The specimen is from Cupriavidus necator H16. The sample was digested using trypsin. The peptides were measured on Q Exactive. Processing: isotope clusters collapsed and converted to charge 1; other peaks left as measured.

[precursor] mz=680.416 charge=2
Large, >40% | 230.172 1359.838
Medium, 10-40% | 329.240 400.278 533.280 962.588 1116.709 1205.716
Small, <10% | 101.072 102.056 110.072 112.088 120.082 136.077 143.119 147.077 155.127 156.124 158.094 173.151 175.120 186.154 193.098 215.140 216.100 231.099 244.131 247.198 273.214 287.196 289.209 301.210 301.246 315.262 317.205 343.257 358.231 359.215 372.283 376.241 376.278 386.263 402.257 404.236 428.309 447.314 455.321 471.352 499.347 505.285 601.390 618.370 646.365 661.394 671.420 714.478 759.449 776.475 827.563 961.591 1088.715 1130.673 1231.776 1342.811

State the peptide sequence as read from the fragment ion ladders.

A neutral mass of 1358.817 Da follows from the precursor at m/z 680.416 with charge 2+.

Start at 19.018 (water plus a proton) and follow the y series from the C-terminus:
y1 147.077: +128.059 = Q
y2 244.131: +97.054 = P
y3 601.390: +357.259 = K(+229.16)
y4 714.478: +113.088 = L/I
y5 827.563: +113.085 = L/I
Going from the last y ion to the whole peptide (MH+): 532.26 = an open gap

b series | from N-terminus | start H+ (1.007):
b1 317.205: +316.198 = S with the terminal +229.16
b2 404.236: +87.031 = S
b3 533.280: +129.044 = E
b4 646.365: +113.085 = L/I
b5 759.449: +113.084 = L/I
b6 1116.709: +357.260 = K(+229.16)
Subtract the last b ion from the whole peptide (MH+, less water): 225.11 = tentatively P + Q, order unknown

[+229.1629]-SSEIIK[+229.1629]PQ is the matched peptide, and its calculated mass is 1358.818 Da. These steps cannot tell L from I.

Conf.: 99%
Peaks accounted for: parent (1359.84), intact tag (230.17), b6 (1116.71), b3 (533.28), b4 (646.37), b5 (759.45), a6 (1088.72), y2 (244.13), b1 (317.21), y3 (601.39), a3 (505.29), y4 (714.48), parent-H2O^2 (671.42), a1 (289.21), imm(Q) (101.07), a4 (618.37), y1 (147.08), a2 (376.24), y5 (827.56), b2 (404.24), imm(E) (102.06)